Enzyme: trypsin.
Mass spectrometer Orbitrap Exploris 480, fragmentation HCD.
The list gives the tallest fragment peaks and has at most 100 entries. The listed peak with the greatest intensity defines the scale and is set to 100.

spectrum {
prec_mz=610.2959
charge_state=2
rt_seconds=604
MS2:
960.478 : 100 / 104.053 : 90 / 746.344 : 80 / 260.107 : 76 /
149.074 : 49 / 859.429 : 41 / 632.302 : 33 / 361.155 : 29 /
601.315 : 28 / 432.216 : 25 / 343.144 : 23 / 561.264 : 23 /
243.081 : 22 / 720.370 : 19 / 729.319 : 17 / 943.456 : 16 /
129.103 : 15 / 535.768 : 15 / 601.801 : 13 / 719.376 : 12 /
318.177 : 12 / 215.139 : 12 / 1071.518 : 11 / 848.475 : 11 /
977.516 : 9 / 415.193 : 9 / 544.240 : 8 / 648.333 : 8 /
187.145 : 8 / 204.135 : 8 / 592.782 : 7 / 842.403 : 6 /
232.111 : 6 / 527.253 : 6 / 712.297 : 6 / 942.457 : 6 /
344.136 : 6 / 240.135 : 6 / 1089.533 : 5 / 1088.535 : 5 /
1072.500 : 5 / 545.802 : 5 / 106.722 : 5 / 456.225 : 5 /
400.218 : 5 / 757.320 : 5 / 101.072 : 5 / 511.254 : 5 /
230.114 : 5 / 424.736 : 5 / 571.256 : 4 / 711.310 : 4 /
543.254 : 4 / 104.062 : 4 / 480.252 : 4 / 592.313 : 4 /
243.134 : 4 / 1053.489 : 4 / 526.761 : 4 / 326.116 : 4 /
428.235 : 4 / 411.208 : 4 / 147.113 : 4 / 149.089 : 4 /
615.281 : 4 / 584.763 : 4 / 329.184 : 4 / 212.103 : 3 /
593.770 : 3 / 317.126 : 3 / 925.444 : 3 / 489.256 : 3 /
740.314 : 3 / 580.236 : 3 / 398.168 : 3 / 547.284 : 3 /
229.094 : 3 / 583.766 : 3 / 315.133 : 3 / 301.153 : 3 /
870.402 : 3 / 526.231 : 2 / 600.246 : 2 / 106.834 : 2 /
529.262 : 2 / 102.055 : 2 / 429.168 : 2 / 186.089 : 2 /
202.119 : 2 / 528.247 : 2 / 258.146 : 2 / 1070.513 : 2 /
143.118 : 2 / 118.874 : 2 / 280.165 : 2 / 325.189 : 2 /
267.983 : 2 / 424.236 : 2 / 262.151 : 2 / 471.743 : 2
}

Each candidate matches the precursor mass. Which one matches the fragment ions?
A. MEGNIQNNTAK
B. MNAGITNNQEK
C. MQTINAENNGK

Candidate C: MQTINAENNGK. Matched ions (b and y): 4 for A, 4 for B and 12 for C.

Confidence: high
Labelled peaks: 960.478 is y9, 104.053 is imm(M), 746.344 is y7, 260.107 is b2, 859.429 is y8, 632.302 is y6, 361.155 is b3, 432.216 is y4, 343.144 is b3-H2O, 561.264 is y5, 243.081 is b2-NH3, 729.319 is y7-NH3, 943.456 is y9-NH3, 129.103 is y1-H2O, 535.768 is y10-H2O++, 318.177 is y3, 215.139 is int TI, 1071.518 is y10-NH3, 415.193 is y4-NH3, 544.240 is y5-NH3, 187.145 is int TI-CO, 204.135 is y2, 842.403 is y8-NH3, 232.111 is a2, 1089.533 is y10 M+1, 1088.535 is y10, 456.225 is b4-H2O, 400.218 is int TINA, 101.072 is imm(Q), 230.114 is int QT, 571.256 is b5-NH3, 543.254 is y5-H2O, 147.113 is y1, 329.184 is int TIN, 212.103 is int QT-H2O, 229.094 is int NN, 315.133 is int NAE, 301.153 is y3-NH3, 102.055 is imm(E), 186.089 is int NA, 202.119 is int QT-CO